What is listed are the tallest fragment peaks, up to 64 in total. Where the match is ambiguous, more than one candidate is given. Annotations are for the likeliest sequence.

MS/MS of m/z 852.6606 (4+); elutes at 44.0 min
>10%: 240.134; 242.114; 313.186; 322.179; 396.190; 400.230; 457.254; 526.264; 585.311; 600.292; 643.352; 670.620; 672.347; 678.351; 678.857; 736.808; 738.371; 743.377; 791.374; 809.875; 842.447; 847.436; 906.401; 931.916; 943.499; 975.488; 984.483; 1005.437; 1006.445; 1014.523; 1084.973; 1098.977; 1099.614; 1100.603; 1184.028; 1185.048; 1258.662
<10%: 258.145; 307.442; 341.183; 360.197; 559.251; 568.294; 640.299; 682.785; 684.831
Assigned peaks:
ion	m/z
y4	400.230
y5 +G	457.254
y6 +Q	585.311
y7 +S	672.347
y8 +A	743.377
y9 +V	842.447
y10 +T	943.499
b7	791.374
b7^2	396.190
b8 +D	906.401
b14^2	809.875
b16^2 +ED	931.916
b17^2 +M(+15.99)	1005.437
b17^3	670.620
y6-17	568.294
int(EK-18)	240.134
int(EK)	258.145
int(PDHHI)	600.292
Plausible peptides:
1. MDISEKSDPDHHIIEDM(+15.99)WLGVTVASQGPAGR (prob. 0.90)
Monoisotopic mass: 3406.5922 Da
Explained intensity: 46%
Backbone bonds with an ion: 12 of 30
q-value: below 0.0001
Order not shown by the fragments: M1-S7, P9-I14, E15-D16, W18-V21, P28-R31

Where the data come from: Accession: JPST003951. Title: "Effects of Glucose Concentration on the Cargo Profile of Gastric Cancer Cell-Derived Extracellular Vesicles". The sample comes from Mus musculus. Experimental condition: strain: GAN-KP gastric cancer cells; material: extracellular vesicles from conditioned medium. The enzyme used for digestion was trypsin. The peptides were measured on Q Exactive.